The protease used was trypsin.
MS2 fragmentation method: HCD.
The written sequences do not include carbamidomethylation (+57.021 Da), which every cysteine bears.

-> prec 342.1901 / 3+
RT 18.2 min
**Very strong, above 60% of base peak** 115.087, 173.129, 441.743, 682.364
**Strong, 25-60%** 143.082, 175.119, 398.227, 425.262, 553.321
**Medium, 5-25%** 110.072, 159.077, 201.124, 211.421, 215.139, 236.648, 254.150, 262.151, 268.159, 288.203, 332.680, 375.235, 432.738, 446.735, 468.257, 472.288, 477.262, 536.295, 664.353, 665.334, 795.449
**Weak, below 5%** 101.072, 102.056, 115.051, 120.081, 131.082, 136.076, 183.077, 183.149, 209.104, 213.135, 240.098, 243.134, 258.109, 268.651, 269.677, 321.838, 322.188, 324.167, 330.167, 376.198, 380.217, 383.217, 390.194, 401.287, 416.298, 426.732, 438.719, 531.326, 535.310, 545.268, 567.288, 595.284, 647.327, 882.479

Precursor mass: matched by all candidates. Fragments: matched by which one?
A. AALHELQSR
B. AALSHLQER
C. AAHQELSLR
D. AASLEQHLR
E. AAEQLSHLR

The answer is D. b and y ions matched: 6 for A, 6 for B, 7 for C, 12 for D and 8 for E.

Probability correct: 99%
Ion assignments:
101.072 → imm. Q
102.056 → imm. E
110.072 → imm. H
115.087 → a2
131.082 → internal AS-CO
143.082 → b2
159.077 → internal AS
173.129 → internal SL-CO
175.119 → y1
201.124 → internal SL
213.135 → y3^2
215.139 → internal LE-CO
240.098 → internal EQ-H2O
243.134 → internal LE
258.109 → internal EQ
268.651 → y4-NH3^2
288.203 → y2
330.167 → internal SLE
332.680 → y5-H2O^2
398.227 → y6^2
425.262 → y3
432.738 → y7-H2O^2
441.743 → y7^2
468.257 → y8-H2O^2
477.262 → y8^2
535.310 → y4-H2O
536.295 → y4-NH3
553.321 → y4
664.353 → y5-H2O
665.334 → y5-NH3
682.364 → y5
795.449 → y6
882.479 → y7